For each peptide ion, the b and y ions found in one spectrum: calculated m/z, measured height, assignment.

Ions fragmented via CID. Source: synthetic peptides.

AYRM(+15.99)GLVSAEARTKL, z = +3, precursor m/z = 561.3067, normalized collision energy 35
181.126 (4) <y3²⁺>
196.108 (3) <b3²⁺>
235.108 (10) <b2>
259.176 (18) <y4²⁺>
260.197 (51) <y2>
294.695 (124) <y5²⁺>
298.136 (11) <b5²⁺>
354.679 (304) <b6²⁺>
359.216 (195) <y6²⁺>
361.245 (83) <y3>
391.209 (92) <b3>
394.735 (277) <y7²⁺>
404.213 (112) <b7²⁺>
438.251 (889) <y8²⁺>
447.729 (210) <b8²⁺>
483.247 (175) <b9²⁺>
487.785 (199) <y9²⁺>
517.346 (669) <y4>
538.244 (110) <b4>
544.327 (363) <y10²⁺>
547.769 (145) <b10²⁺>
583.287 (48) <b11²⁺>
588.383 (544) <y5>
595.266 (42) <b5>
646.356 (46) <y12²⁺>
661.338 (151) <b12²⁺>
708.350 (583) <b6>
711.862 (247) <b13²⁺>
717.425 (720) <y6>
724.406 (101) <y13²⁺>
775.909 (1000) <b14²⁺>
788.462 (419) <y7>
807.418 (652) <b7>
875.495 (786) <y8>
894.450 (129) <b8>
965.487 (71) <b9>
974.563 (131) <y9>
1087.647 (3) <y10>
1094.530 (71) <b10>
1144.668 (1) <y11>
1165.567 (5) <b11>

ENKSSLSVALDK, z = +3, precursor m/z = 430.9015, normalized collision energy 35
131.574 (1) <y2²⁺>
147.113 (23) <y1>
186.598 (5) <b3²⁺>
188.116 (5) <y3²⁺>
223.634 (82) <y4²⁺>
230.114 (5) <b4²⁺>
244.093 (13) <b2>
262.140 (71) <y2>
273.168 (235) <y5²⁺>
273.630 (235) <b5²⁺>
316.684 (510) <y6²⁺>
330.172 (74) <b6²⁺>
372.188 (10) <b3>
373.226 (68) <y7²⁺>
373.688 (95) <b7²⁺>
375.224 (408) <y3>
416.742 (16) <y8²⁺>
423.222 (28) <b8²⁺>
446.261 (1000) <y4>
458.740 (28) <b9²⁺>
459.220 (29) <b4>
460.258 (7) <y9²⁺>
515.282 (16) <b10²⁺>
524.306 (42) <y10²⁺>
545.329 (370) <y5>
546.252 (132) <b5>
572.796 (14) <b11²⁺>
581.327 (15) <y11²⁺>
632.361 (696) <y6>
659.336 (63) <b6>
745.445 (13) <y7>
746.368 (33) <b7>
832.477 (1) <y8>
845.436 (3) <b8>
916.473 (1) <b9>
919.509 (1) <y9>

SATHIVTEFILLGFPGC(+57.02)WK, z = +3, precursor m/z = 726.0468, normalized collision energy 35
247.115 (1) <y3²⁺>
260.124 (2) <b3>
305.171 (1) <b6²⁺>
324.152 (9) <y5²⁺>
333.192 (35) <y2>
355.695 (7) <b7²⁺>
397.183 (14) <b4>
397.686 (8) <y6²⁺>
420.217 (4) <b8²⁺>
426.197 (6) <y7²⁺>
482.739 (35) <y8²⁺>
493.223 (31) <y3>
493.751 (49) <b9²⁺>
510.267 (17) <b5>
539.281 (44) <y9²⁺>
550.244 (287) <y4>
550.293 (287) <b10²⁺>
606.835 (388) <b11²⁺>
609.336 (52) <b6>
647.297 (580) <y5>
663.377 (737) <b12²⁺>
669.357 (47) <y11²⁺>
691.888 (512) <b13²⁺>
710.383 (29) <b7>
733.879 (1) <y12²⁺>
765.422 (338) <b14²⁺>
784.403 (6) <y13²⁺>
794.365 (353) <y6>
813.948 (28) <b15²⁺>
833.937 (14) <y14²⁺>
839.426 (28) <b8>
842.459 (44) <b16²⁺>
851.387 (1000) <y7>
890.479 (3) <y15²⁺>
922.474 (101) <b17²⁺>
959.008 (18) <y16²⁺>
964.471 (118) <y8>
986.494 (54) <b9>
1009.532 (11) <y17²⁺>
1015.514 (138) <b18²⁺>
1077.555 (31) <y9>
1099.578 (86) <b10>
1190.639 (7) <y10>
1212.662 (84) <b11>
1325.746 (4) <b12>
1337.708 (1) <y11>
1382.768 (8) <b13>
1466.750 (1) <y12>
1529.836 (1) <b14>

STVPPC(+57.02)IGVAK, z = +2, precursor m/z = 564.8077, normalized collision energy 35
189.087 (7) <b2>
218.150 (4) <y2>
244.166 (1) <y5²⁺>
288.155 (25) <b3>
317.218 (4) <y3>
324.181 (3) <y6²⁺>
372.707 (2) <y7²⁺>
374.240 (7) <y4>
385.208 (7) <b4>
421.234 (1000) <y8²⁺>
470.768 (163) <y9²⁺>
482.261 (2) <b5>
487.324 (6) <y5>
521.292 (6) <y10²⁺>
642.292 (2) <b6>
647.354 (3) <y6>
744.407 (24) <y7>
755.376 (8) <b7>
812.397 (1) <b8>
841.460 (452) <y8>
911.466 (13) <b9>
940.528 (20) <y9>
982.503 (7) <b10>
1041.576 (1) <y10>

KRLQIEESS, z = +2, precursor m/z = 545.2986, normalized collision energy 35
193.082 (98) <y2>
263.677 (60) <b4²⁺>
285.203 (56) <b2>
320.219 (14) <b5²⁺>
322.124 (43) <y3>
384.740 (105) <b6²⁺>
398.287 (33) <b3>
449.261 (627) <b7²⁺>
451.167 (42) <y4>
481.251 (12) <y8²⁺>
492.777 (1000) <b8²⁺>
526.346 (159) <b4>
564.251 (21) <y5>
639.430 (285) <b5>
692.310 (7) <y6>
768.473 (331) <b6>
805.394 (24) <y7>
897.515 (214) <b7>
961.495 (37) <y8>
984.547 (23) <b8>

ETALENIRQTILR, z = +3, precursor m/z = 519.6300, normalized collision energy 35
175.119 (7) <y1>
201.147 (3) <y3²⁺>
231.098 (7) <b2>
251.671 (4) <y4²⁺>
288.203 (86) <y2>
302.135 (2) <b3>
315.700 (5) <y5²⁺>
393.751 (201) <y6²⁺>
401.287 (62) <y3>
415.219 (4) <b4>
450.293 (110) <y7²⁺>
464.248 (4) <b8²⁺>
502.335 (76) <y4>
528.278 (1) <b9²⁺>
544.261 (1) <b5>
571.836 (1000) <y9²⁺>
578.801 (1) <b10²⁺>
628.378 (88) <y10²⁺>
630.393 (71) <y5>
658.304 (19) <b6>
663.896 (126) <y11²⁺>
691.886 (5) <b12²⁺>
714.420 (3) <y12²⁺>
771.388 (2) <b7>
1269.680 (1) <b11>

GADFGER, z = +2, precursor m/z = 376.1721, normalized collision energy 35
129.066 (249) <b2>
175.119 (128) <y1>
244.093 (324) <b3>
254.629 (32) <y4²⁺>
304.162 (83) <y2>
312.143 (316) <y5²⁺>
361.183 (661) <y3>
391.161 (182) <b4>
448.183 (46) <b5>
508.251 (468) <y4>
577.225 (54) <b6>
623.278 (1000) <y5>
694.315 (1) <y6>

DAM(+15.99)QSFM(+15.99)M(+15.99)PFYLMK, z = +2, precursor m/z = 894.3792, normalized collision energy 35
278.153 (121) <y2>
334.107 (104) <b3>
391.237 (469) <y3>
462.165 (136) <b4>
473.232 (42) <y7²⁺>
549.197 (162) <b5>
554.301 (352) <y4>
620.284 (33) <y9²⁺>
696.266 (126) <b6>
701.369 (196) <y5>
727.829 (148) <y11²⁺>
798.422 (1000) <y6>
801.347 (878) <y12²⁺>
836.866 (512) <y13²⁺>
843.301 (241) <b7>

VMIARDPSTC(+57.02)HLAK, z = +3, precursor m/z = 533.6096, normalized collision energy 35
166.121 (1) <y3²⁺>
218.150 (4) <y2>
231.116 (61) <b2>
286.173 (1) <b5²⁺>
314.665 (1) <y5²⁺>
331.234 (4) <y3>
343.686 (5) <b6²⁺>
344.200 (9) <b3>
365.189 (7) <y6²⁺>
392.213 (3) <b7²⁺>
408.705 (3) <y7²⁺>
415.237 (2) <b4>
435.729 (8) <b8²⁺>
457.232 (316) <y8²⁺>
468.293 (8) <y4>
486.253 (7) <b9²⁺>
514.745 (5) <y9²⁺>
566.268 (1) <b10²⁺>
571.338 (3) <b5>
592.796 (16) <y10²⁺>
628.314 (166) <y11²⁺>
628.324 (166) <y5>
634.797 (6) <b11²⁺>
684.856 (1000) <y12²⁺>
686.365 (272) <b6>
691.339 (141) <b12²⁺>
726.858 (21) <b13²⁺>
729.371 (18) <y6>
750.377 (80) <y13²⁺>
783.418 (1) <b7>
816.403 (7) <y7>
870.450 (2) <b8>
913.456 (11) <y8>
971.498 (1) <b9>
1028.483 (1) <y9>
1131.529 (1) <b10>
1255.621 (1) <y11>

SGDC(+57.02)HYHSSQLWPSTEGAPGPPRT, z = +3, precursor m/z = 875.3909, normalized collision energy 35
260.088 (1) <b3>
264.150 (1) <y5²⁺>
276.167 (3) <y2>
279.092 (1) <b5²⁺>
312.677 (3) <y6²⁺>
348.195 (1) <y7²⁺>
373.219 (4) <y3>
376.706 (1) <y8²⁺>
420.118 (2) <b4>
429.153 (6) <b7²⁺>
441.227 (6) <y9²⁺>
470.272 (25) <y4>
491.751 (2) <y10²⁺>
516.185 (5) <b9²⁺>
527.294 (17) <y5>
535.267 (7) <y11²⁺>
557.177 (16) <b5>
580.215 (96) <b10²⁺>
583.794 (158) <y12²⁺>
624.346 (475) <y6>
636.757 (345) <b11²⁺>
676.833 (114) <y13²⁺>
695.383 (35) <y7>
729.796 (1000) <b12²⁺>
733.375 (13) <y14²⁺>
752.405 (142) <y8>
778.323 (95) <b13²⁺>
797.405 (8) <y15²⁺>
821.839 (57) <b14²⁺>
857.299 (118) <b7>
881.448 (22) <y9>
884.437 (1) <y17²⁺>
936.884 (121) <b16²⁺>
944.332 (13) <b8>
952.966 (6) <y18²⁺>
965.395 (40) <b17²⁺>
982.495 (40) <y10>
1000.913 (610) <b18²⁺>
1031.364 (9) <b9>
1034.498 (6) <y19²⁺>
1049.440 (18) <b19²⁺>
1069.527 (57) <y11>
1077.950 (41) <b20²⁺>
1103.027 (3) <y20²⁺>
1126.477 (4) <b21²⁺>
1159.422 (19) <b10>
1166.580 (721) <y12>
1175.003 (5) <b22²⁺>
1183.043 (1) <y21²⁺>
1272.506 (85) <b11>
1352.659 (49) <y13>
1458.586 (184) <b12>
1465.743 (6) <y14>
1642.670 (1) <b14>

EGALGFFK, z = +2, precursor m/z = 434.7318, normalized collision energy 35
147.113 (52) <y1>
187.071 (2) <b2>
258.108 (8) <b3>
294.181 (279) <y2>
306.181 (19) <y5²⁺>
341.700 (53) <y6²⁺>
370.211 (2) <y7²⁺>
371.193 (7) <b4>
428.214 (1) <b5>
441.250 (80) <y3>
498.271 (1000) <y4>
575.282 (2) <b6>
611.355 (76) <y5>
682.392 (12) <y6>
722.351 (4) <b7>
739.414 (2) <y7>

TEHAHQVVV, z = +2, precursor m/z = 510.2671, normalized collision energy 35
217.155 (45) <y2>
231.098 (8) <b2>
288.630 (1) <b5²⁺>
291.174 (1) <y5²⁺>
316.223 (4) <y3>
326.692 (3) <y6²⁺>
352.659 (13) <b6²⁺>
368.156 (7) <b3>
395.222 (42) <y7²⁺>
402.193 (282) <b7²⁺>
439.194 (9) <b4>
444.282 (12) <y4>
451.728 (1000) <b8²⁺>
459.743 (31) <y8²⁺>
576.253 (14) <b5>
581.341 (6) <y5>
652.378 (9) <y6>
704.311 (16) <b6>
789.437 (14) <y7>
803.379 (114) <b7>
902.448 (19) <b8>
918.479 (1) <y8>

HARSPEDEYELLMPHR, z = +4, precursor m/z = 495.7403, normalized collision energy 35
156.593 (11) <y2²⁺>
175.119 (34) <y1>
180.762 (2) <y4³⁺>
183.106 (3) <b3²⁺>
205.119 (82) <y3²⁺>
209.103 (3) <b2>
226.782 (8) <b6³⁺>
265.124 (3) <b7³⁺>
270.639 (68) <y4²⁺>
275.148 (2) <b5²⁺>
299.165 (3) <y7³⁺>
308.139 (3) <b8³⁺>
312.178 (23) <y2>
327.181 (41) <y5²⁺>
353.520 (10) <y8³⁺>
365.204 (5) <b3>
383.723 (53) <y6²⁺>
396.534 (4) <y9³⁺>
397.183 (30) <b7²⁺>
405.507 (28) <b10³⁺>
409.231 (1000) <y3>
434.876 (38) <y10³⁺>
443.202 (58) <b11³⁺>
448.245 (13) <y7²⁺>
452.236 (14) <b4>
461.704 (46) <b8²⁺>
480.897 (70) <b12³⁺>
510.242 (2) <y12³⁺>
524.577 (22) <b13³⁺>
529.776 (17) <y8²⁺>
539.252 (12) <y13³⁺>
540.271 (354) <y4>
543.236 (141) <b9²⁺>
556.928 (9) <b14³⁺>
591.286 (8) <y14³⁺>
594.298 (18) <y9²⁺>
602.614 (52) <b15³⁺>
607.757 (518) <b10²⁺>
614.965 (24) <y15³⁺>
653.355 (110) <y5>
664.299 (932) <b11²⁺>
678.332 (5) <b6>
716.332 (3) <y11²⁺>
720.841 (584) <b12²⁺>
764.859 (2) <y12²⁺>
766.439 (22) <y6>
786.362 (85) <b13²⁺>
793.359 (6) <b7>
808.375 (2) <y13²⁺>
895.482 (1) <y7>
922.401 (4) <b8>
1085.465 (1) <b9>
1214.507 (4) <b10>
1327.591 (2) <b11>
1440.675 (1) <b12>

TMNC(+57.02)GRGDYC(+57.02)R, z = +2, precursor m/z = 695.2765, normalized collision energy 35
233.095 (16) <b2>
335.150 (22) <y2>
389.160 (11) <b7²⁺>
498.213 (938) <y3>
507.169 (21) <b4>
522.211 (21) <y8²⁺>
564.190 (9) <b5>
579.232 (55) <y9²⁺>
608.221 (16) <b10²⁺>
613.240 (30) <y4>
644.753 (40) <y10²⁺>
670.261 (120) <y5>
720.292 (49) <b6>
777.313 (7) <b7>
826.362 (13) <y6>
883.384 (9) <y7>
892.340 (1000) <b8>
1043.415 (3) <y8>
1055.403 (62) <b9>
1215.434 (65) <b10>